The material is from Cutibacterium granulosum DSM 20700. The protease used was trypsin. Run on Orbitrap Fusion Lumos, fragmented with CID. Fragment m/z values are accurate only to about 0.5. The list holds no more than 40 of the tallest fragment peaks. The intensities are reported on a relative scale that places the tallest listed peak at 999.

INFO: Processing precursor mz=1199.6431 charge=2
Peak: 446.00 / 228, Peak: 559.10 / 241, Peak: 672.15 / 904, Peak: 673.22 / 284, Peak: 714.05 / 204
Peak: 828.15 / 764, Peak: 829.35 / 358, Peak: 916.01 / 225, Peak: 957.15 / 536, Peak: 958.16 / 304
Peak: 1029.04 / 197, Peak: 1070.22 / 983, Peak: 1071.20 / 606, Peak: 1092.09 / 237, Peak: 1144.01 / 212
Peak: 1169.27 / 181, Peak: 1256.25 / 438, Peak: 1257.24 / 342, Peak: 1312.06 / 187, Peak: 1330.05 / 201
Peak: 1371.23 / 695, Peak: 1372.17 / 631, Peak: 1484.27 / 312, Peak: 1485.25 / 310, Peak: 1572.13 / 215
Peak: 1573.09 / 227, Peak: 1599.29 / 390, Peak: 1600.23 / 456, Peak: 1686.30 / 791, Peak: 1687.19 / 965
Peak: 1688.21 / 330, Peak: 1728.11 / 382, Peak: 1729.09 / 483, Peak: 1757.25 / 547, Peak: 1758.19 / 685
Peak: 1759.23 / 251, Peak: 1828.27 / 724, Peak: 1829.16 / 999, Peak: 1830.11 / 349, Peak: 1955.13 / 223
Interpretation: VGDDAIAASDIDSVLEGVLLNLAK (confidence 90%)
Modifications: none
Mass error: +3.2 ppm
Intensity explained: 58%
Backbone bonds with an ion: 10 of 23
Neutral mass: 2397.272 Da
Residues whose order the peaks leave open: V1-I6, S13-V14, L15-E16, G17-V18, L19-K24
Fragment annotation: 1144.01: b12 | 1256.25: y12 | 1257.24: y12 iso1 | 1312.06: b14-18 | 1330.05: b14 | 1371.23: y13 | 1372.17: y13 iso1 | 1484.27: y14 | 1485.25: y14 iso1 | 1572.13: b16 | 1573.09: b16 iso1 | 1599.29: y15 | 1600.23: y15 iso1 | 1686.30: y16 | 1687.19: y16 iso1 | 1728.11: b18 | 1729.09: b18 iso1 | 1757.25: y17 | 1758.19: y17 iso1 | 1828.27: y18 | 1829.16: y18 iso1